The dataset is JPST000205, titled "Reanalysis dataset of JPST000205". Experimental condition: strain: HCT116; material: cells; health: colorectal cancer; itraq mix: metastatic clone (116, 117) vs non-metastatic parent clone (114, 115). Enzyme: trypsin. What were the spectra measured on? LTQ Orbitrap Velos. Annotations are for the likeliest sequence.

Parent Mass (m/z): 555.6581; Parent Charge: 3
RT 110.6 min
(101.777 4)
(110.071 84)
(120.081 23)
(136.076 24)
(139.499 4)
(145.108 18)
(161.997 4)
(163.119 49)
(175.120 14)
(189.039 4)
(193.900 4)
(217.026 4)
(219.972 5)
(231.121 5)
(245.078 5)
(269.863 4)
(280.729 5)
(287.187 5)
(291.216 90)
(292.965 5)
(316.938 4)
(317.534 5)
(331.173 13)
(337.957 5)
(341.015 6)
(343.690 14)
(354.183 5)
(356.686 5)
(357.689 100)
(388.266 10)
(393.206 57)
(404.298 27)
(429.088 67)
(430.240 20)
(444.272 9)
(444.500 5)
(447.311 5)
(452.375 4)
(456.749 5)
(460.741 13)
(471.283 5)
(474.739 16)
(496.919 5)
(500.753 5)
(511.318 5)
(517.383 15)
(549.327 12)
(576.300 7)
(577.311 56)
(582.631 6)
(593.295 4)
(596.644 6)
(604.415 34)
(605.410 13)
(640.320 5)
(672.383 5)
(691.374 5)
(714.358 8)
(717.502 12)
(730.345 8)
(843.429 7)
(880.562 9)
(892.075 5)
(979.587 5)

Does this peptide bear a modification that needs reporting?
Yes. Modification list: an iTRAQ 4-plex tag on the N-terminus and an iTRAQ 4-plex tag on K12.

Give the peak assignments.
y1 +K[iTRAQ4plex] 291.216, y2 +L 404.298, y3 +L 517.383, y4 +S 604.415, y5 +L 717.502, y6 +Y 880.562, b2 +[iTRAQ4plex]-AD 331.173, b3 +V 430.240, b4 +F 577.311, b5^2 +H 357.689, b6^2 +A 393.206, b7^2 +Y 474.739, Imm-H 110.071, Imm-F 120.081, Imm-Y 136.076, whole tag 145.108

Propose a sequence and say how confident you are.
[iTRAQ4plex]-ADVFHAYLSLLK[iTRAQ4plex] - 0.99

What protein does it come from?
Cullin-associated NEDD8-dissociated protein 1 (CAND1, Q86VP6), residues 392 to 403.

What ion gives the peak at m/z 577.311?
m/z 577.311 represents b4, namely the first 4 residues (ADVF), charge 1+.

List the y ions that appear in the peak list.
y1, y2, y3, y4, y5 and y6.